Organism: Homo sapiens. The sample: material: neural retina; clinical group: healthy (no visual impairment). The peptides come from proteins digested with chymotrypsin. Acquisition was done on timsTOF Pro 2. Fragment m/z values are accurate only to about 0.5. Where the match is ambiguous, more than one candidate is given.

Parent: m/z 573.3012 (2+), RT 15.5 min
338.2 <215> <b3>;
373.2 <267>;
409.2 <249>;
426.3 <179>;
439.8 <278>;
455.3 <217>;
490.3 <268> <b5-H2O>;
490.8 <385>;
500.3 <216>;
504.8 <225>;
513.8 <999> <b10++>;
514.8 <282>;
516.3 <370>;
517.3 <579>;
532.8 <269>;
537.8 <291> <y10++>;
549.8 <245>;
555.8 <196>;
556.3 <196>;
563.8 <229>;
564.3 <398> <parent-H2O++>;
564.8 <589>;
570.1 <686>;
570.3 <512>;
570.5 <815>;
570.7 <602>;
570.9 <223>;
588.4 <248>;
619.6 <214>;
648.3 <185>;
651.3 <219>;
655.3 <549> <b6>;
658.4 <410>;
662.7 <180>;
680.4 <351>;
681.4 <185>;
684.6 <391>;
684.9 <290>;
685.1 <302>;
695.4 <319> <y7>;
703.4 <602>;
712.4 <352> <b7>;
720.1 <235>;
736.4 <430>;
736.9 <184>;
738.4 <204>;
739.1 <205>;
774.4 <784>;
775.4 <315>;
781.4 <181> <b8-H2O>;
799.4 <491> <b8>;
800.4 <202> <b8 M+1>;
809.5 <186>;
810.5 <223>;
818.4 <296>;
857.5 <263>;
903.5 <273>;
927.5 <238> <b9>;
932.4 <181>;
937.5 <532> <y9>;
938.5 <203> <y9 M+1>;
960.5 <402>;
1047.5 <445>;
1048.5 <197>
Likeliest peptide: AHEIGFGSKVT (confidence 99%)
Modifications: none; Share of listed intensity explained: 24%; Cleavages seen: 9 of 10; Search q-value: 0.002; Source protein: Parkinson disease protein 7 (PARK7, Q99497); Protein positions: 114-124; Measured neutral mass: 1144.588 Da; Termini: one end was not made by the enzyme